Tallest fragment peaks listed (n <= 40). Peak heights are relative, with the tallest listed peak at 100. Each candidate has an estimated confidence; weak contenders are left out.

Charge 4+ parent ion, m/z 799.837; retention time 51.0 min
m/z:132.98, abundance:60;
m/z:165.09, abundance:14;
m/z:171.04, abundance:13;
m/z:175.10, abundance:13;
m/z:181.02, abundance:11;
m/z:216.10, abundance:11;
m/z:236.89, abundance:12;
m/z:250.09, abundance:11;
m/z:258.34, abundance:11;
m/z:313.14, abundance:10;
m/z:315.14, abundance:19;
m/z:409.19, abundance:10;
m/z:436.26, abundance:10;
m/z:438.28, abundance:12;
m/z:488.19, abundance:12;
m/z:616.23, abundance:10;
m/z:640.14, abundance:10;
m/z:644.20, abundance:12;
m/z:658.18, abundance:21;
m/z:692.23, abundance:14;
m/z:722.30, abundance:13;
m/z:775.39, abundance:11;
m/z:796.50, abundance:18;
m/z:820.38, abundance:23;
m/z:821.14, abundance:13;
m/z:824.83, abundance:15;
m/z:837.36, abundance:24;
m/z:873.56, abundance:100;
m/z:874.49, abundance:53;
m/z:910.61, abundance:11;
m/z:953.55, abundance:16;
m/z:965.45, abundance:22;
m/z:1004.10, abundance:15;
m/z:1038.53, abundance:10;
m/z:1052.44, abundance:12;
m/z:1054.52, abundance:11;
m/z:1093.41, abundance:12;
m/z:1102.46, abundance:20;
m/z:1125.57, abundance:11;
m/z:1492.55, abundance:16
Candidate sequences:
1. FQGPTC(+57.02)EIC(+57.02)PTC(+57.02)PGVC(+57.02)TEHKDC(+57.02)VQC(+57.02)R, probability 0.99
Mods: carbamidomethylation on C6, carbamidomethylation on C9, carbamidomethylation on C12, carbamidomethylation on C16, carbamidomethylation on C22 and carbamidomethylation on C25
Formula: C128H202N40O44S6
Monoisotopic mass: 3195.3123 Da
Cleavages seen: 14 of 25
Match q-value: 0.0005
Protein's organism: Danio rerio
Observed mass: 3195.319 Da
Explained peaks: 175.10 (y1), 315.14 (b3-H2O), 616.23 (y9(2+)), 722.30 (y5), 796.50 (y12(2+)), 820.38 (b7), 824.83 (y13(2+)), 837.36 (y6), 873.56 (y14(2+)), 953.55 (y15(2+)), 965.45 (y7), 1004.10 (y16(2+)), 1052.44 (y17(2+)), 1093.41 (b9), 1102.46 (y8), 1492.55 (y11)

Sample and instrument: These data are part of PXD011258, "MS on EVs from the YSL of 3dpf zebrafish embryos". Organism: Danio rerio. The study characterises extracellular vesicles (exosomes) in zebrafish using CD63-pHluorin as a marker. EVs from cultured zebrafish fibroblasts were profiled first. Then EVs from dissociated 3 dpf embryos expressing CD63-pHluorin in the yolk syncytial layer were enriched by GFP-trap and compared with a background pull-down from non-expressing control embryos. The protease here was trypsin. Precursors were fragmented using HCD; instrument: LTQ Orbitrap. Fragment tolerance: 0.5 m/z.